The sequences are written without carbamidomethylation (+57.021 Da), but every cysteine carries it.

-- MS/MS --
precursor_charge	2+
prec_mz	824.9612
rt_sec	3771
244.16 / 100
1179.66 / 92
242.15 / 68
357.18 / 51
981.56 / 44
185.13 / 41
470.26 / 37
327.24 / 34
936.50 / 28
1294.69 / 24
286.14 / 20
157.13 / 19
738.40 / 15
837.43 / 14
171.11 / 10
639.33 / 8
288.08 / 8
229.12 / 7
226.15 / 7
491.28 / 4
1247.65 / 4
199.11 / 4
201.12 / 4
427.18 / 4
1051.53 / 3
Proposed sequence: IAGLDPTPVDDVLVPK - 90%
Modified residues: none | Molecular formula: C75H125N17O24 | Precursor error: -0.3 ppm | Matched intensity: 84% | Backbone bonds with an ion: 6 of 15 | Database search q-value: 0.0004 | Neutral mass: 1647.908 Da | Order not shown by the fragments: I1-A2, P6-T7, P8-V14, P15-K16
Assignments:
* 157.13 = a2
* 171.11 = internal GL
* 185.13 = b2
* 199.11 = internal PT
* 201.12 = internal LD-CO
* 226.15 = y2-H2O
* 229.12 = internal LD
* 242.15 = b3
* 244.16 = y2
* 286.14 = internal GLD
* 357.18 = internal AGLD
* 427.18 = internal PVDD
* 470.26 = b5
* 491.28 = y9^2
* 639.33 = y12-NH3^2
* 981.56 = y9
* 1179.66 = y11
* 1294.69 = y12

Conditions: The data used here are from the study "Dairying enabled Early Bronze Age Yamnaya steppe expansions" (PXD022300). Sample details: organism: Homo sapiens; material: dental calculus (ancient). Enzyme: trypsin. Data acquired on Q Exactive HF.